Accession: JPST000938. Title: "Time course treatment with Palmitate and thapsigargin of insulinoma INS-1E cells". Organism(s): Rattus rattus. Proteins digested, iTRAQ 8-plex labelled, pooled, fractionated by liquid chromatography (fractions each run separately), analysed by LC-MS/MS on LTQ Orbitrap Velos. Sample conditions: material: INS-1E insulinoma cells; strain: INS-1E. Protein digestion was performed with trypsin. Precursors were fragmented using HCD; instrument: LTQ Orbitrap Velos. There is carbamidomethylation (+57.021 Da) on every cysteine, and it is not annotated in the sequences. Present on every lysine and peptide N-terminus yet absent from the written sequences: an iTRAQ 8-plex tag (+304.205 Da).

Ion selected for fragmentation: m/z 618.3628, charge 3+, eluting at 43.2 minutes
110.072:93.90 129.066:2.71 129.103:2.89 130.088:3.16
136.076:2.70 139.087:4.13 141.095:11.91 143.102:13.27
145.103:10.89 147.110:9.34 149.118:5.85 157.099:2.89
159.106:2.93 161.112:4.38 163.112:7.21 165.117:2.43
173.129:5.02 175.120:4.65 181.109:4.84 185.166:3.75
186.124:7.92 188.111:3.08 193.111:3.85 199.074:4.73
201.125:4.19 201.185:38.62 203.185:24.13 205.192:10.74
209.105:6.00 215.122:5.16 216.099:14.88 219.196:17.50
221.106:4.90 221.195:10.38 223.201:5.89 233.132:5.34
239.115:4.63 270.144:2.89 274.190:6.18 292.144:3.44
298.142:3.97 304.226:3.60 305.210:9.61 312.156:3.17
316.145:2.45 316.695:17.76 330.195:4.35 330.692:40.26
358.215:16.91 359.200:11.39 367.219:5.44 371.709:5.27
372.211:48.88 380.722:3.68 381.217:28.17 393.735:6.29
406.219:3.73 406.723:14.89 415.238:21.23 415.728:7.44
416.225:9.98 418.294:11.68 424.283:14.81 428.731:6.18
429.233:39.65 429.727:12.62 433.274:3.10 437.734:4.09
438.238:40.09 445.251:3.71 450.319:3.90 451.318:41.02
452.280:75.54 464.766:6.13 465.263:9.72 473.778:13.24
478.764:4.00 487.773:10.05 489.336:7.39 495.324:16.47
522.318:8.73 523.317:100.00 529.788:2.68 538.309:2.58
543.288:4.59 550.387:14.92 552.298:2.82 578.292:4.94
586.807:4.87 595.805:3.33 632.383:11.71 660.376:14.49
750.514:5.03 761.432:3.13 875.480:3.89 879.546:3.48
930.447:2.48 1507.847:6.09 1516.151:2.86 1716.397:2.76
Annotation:
451.318	y1
550.387	y2
750.514	y4
879.546	y5
452.280	b1
523.317	b2
660.376	b3
330.692	b3(2+)
761.432	b4
381.217	b4(2+)
875.480	b5
438.238	b5(2+)
487.773	b6(2+)
552.298	b7(2+)
595.805	b8(2+)
372.211	b4-H2O(2+)
429.233	b5-H2O(2+)
429.727	b5-NH3(2+)
478.764	b6-H2O(2+)
543.288	b7-H2O(2+)
586.807	b8-H2O(2+)
424.283	a1
495.324	a2
632.383	a3
173.129	int(SL-CO)
181.109	int(AH-CO)
201.125	int(SL)
209.105	int(AH)
216.099	int(TN)
221.106	int(HT-H2O)
239.115	int(HT)
298.142	int(VES-H2O)
316.145	int(VES)
110.072	immonium H
305.210	cleaved tag
Possible sequences: {"FAHTNVESLVK": "firm"}
Mods: only the fixed ones; Elemental formula: C70[13C]14H137N21[15N]2O23; Monoisotopic mass: 1852.0668 Da; Intensity explained: 59%; Bond coverage: 10 of 10; Order not fixed by the main ion series: none